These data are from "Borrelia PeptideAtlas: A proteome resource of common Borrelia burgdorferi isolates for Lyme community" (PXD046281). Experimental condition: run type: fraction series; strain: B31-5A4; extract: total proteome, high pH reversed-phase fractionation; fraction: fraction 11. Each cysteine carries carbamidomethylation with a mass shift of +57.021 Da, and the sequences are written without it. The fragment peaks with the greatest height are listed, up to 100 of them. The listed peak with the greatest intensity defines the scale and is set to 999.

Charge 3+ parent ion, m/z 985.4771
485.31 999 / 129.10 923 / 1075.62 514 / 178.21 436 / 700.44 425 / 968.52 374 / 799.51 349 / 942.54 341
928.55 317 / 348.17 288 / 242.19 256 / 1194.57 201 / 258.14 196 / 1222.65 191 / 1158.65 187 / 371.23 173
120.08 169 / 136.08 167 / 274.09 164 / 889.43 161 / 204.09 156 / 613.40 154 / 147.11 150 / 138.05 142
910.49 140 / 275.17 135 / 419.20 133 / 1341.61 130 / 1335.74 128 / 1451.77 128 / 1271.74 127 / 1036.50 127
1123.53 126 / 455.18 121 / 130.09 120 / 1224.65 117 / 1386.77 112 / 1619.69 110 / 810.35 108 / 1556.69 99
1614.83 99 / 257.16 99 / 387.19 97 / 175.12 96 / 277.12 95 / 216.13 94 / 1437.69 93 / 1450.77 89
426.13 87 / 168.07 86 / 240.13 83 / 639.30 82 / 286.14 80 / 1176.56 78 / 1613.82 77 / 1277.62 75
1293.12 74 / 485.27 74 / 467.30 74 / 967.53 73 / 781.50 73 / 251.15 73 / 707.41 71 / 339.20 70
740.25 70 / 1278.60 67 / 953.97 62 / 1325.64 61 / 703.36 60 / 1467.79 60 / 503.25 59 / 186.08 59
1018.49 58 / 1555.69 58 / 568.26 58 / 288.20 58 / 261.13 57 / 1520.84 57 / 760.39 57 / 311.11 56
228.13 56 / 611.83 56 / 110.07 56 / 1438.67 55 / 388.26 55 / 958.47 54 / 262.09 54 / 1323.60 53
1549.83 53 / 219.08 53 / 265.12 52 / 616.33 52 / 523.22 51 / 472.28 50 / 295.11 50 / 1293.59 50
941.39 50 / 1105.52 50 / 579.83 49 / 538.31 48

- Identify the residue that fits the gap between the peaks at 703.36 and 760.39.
  Taking the difference yields 57.03, in agreement with glycine (G), residue mass 57.02.

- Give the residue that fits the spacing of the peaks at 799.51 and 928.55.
  Peak-to-peak difference 129.04; matches glutamate (E), residue mass 129.04.

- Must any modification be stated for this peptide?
  Yes, namely oxidation on M13 and oxidation on M17.

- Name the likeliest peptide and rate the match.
  LKETGSSGEFSAM[Oxidation]YDLM[Oxidation]FEVSKPLQK
Match probability: 0.99

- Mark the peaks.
  y1 = 147.11; y2 = 275.17; y3 = 388.26; y4 = 485.31; y5 = 613.40; y6 = 700.44; y7 = 799.51; y8 = 928.55; y9 = 1075.62; y9++ = 538.31; y10 = 1222.65; y10++ = 611.83; y11 = 1335.74; y12 = 1450.77; y13 = 1613.82; b2 = 242.19; b3 = 371.23; b4 = 472.28; b6 = 616.33; b7 = 703.36; b8 = 760.39; b9 = 889.43; b10 = 1036.50; b11 = 1123.53; b12 = 1194.57; b13 = 1341.61; b15 = 1619.69; b15++ = 810.35; y1-H2O = 129.10; y1-NH3 = 130.09; y2-H2O = 257.16; y2-NH3 = 258.14; y4-H2O = 467.30; y7-H2O = 781.50; y10-CH4SO = 1158.65; y10-CH4SO++ = 579.83; y11-CH4SO = 1271.74; y12-CH4SO = 1386.77; y13-CH4SO = 1549.83; b10-H2O = 1018.49; b11-H2O = 1105.52; b12-H2O = 1176.56; b13-CH4SO = 1277.62; b13-H2O = 1323.60; b15-CH4SO = 1555.69; internal SK = 216.13; internal AM[Oxidation] = 219.08; internal LM[Oxidation] = 261.13; internal EF = 277.12; internal M[Oxidation]F = 295.11; internal M[Oxidation]Y = 311.11; internal PLQ = 339.20; internal M[Oxidation]YD = 426.13; internal DLM[Oxidation]F = 523.22; imm. F = 120.08; imm. Y = 136.08; b13-CH4SO iso1 = 1278.60; y12 iso1 = 1451.77; b15-CH4SO iso1 = 1556.69; y13 iso1 = 1614.83

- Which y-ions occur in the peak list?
  y1, y2, y3, y4, y5, y6, y7, y8, y9, y10, y11, y12 and y13.

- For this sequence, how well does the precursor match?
  Expected m/z 985.4769; deviation +0.2 ppm.

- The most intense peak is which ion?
  m/z 485.31 is assigned as y4, that is, the last 4 residues (PLQK), charge 1+.

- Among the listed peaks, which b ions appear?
  b2, b3, b4, b6, b7, b8, b9, b10, b11, b12, b13 and b15.